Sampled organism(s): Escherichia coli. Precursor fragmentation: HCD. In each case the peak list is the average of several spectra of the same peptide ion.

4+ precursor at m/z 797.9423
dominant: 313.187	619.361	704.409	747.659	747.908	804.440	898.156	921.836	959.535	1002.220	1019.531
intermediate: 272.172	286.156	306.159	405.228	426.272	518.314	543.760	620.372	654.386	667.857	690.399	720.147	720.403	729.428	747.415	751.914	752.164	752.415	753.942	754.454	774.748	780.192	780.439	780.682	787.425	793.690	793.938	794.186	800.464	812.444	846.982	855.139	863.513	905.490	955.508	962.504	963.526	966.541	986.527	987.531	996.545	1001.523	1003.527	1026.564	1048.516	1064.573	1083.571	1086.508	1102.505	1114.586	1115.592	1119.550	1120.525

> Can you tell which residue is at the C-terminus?
R = arginine.

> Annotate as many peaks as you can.
966.541 = y10 | 704.409 = y14^2 | 753.942 = y15^2 +V | 846.982 = y16^2 +W | 955.508 = y18^2 +GC(cam) | 1019.531 = y19^2 +Q | 1083.571 = y20^2 +Q | 774.748 = y21^3 +R | 812.444 = y22^3 +L | 855.139 = y23^3 +K | 898.156 = y24^3 +E | 921.836 = y25^3 +A | 959.535 = y26^3 +L | 1002.220 = y27^3 +Q | 751.914 = y27^4 | 780.192 = y28^4 +L | 313.187 = b3 +ALQ | 426.272 = b4 +L | 754.454 = b7 +AEK | 793.690 = prec-NH3^4 | 286.156 = int. WV | 752.164 = y27^4 13C | 752.415 = y27^4 13C2 | 780.439 = y28^4 13C | 780.682 = y28^4 13C2 | 793.938 = prec-NH3^4 13C | 794.186 = prec-NH3^4 13C2

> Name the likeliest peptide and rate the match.
ALQLAEKLRQQGC(cam)WVTAIRPPTVPAGTAR [99%]